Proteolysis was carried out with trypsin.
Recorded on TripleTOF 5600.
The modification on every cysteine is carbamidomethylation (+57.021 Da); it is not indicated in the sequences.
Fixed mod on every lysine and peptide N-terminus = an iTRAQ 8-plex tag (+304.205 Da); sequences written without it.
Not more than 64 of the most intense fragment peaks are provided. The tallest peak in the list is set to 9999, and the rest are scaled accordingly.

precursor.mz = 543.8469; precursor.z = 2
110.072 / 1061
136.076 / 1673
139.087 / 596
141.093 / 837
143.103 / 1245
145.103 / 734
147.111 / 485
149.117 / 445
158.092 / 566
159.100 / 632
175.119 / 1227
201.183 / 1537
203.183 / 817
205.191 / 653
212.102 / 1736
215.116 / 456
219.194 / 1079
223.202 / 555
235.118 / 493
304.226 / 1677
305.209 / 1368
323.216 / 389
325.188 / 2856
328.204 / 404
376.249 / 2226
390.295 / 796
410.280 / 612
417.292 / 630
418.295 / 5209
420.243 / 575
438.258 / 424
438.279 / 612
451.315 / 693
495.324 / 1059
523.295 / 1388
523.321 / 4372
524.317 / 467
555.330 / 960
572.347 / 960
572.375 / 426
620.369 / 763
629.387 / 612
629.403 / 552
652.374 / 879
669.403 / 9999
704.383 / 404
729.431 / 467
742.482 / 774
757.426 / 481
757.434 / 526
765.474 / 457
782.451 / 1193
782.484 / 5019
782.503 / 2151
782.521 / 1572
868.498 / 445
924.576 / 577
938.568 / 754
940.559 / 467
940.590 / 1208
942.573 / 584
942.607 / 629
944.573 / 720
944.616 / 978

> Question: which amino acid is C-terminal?
R (arginine).

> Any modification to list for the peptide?
No, none to report.

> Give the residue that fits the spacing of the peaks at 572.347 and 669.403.
The distance between the peaks is 97.056, which fits the residue mass of proline (P), 97.053.

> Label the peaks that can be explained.
175.119 = y1, 572.347 = y5, 669.403 = y6, 418.295 = b1, 629.387 = b3, 742.482 = b4, 158.092 = y1-NH3, 215.116 = y2-NH3, 328.204 = y3-NH3, 555.330 = y5-NH3, 652.374 = y6-NH3, 390.295 = a1, 325.188 = internal-PNL, 305.209 = intact tag

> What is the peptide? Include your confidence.
  LPNLLGR | 98%